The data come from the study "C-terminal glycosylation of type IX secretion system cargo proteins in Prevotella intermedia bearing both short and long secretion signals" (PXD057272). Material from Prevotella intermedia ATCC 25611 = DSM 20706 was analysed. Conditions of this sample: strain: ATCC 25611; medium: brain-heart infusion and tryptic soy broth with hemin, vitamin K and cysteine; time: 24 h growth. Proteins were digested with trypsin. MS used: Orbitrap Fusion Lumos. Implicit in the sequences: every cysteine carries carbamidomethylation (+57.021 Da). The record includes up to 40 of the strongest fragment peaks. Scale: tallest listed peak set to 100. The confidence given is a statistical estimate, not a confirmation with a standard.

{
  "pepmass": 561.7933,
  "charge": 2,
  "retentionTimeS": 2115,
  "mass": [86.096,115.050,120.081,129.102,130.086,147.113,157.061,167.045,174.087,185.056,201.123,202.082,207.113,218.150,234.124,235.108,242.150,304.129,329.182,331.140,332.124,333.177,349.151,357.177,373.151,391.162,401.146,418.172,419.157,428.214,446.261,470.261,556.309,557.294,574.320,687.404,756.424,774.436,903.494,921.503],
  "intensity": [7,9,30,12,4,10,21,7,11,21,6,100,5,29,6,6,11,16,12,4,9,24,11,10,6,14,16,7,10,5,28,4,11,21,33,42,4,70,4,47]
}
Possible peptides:
1. SNFSIQLDAK (confidence 99%)
Calculated monoisotopic mass: 1121.5717 Da | Intensity explained: 87% | Backbone bonds with an ion: 8 of 9 | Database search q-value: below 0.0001 | Order not fixed by the main ion series: S1-N2
Fragment matches: 147.113 [y1] | 218.150 [y2] | 333.177 [y3] | 446.261 [y4] | 574.320 [y5] | 687.404 [y6] | 774.436 [y7] | 921.503 [y8] | 202.082 [b2] | 349.151 [b3] | 129.102 [y1-H2O] | 130.086 [y1-NH3] | 201.123 [y2-NH3] | 556.309 [y5-H2O] | 557.294 [y5-NH3] | 756.424 [y7-H2O] | 903.494 [y8-H2O] | 185.056 [b2-NH3] | 331.140 [b3-H2O] | 332.124 [b3-NH3] | 418.172 [b4-H2O] | 419.157 [b4-NH3] | 174.087 [a2] | 207.113 [internal FS-CO] | 235.108 [internal FS] | 242.150 [internal IQ] | 329.182 [internal SIQ] | 357.177 [internal QLD] | 428.214 [internal QLDA] | 470.261 [internal IQLD] | 86.096 [L/I immonium] | 120.081 [F immonium]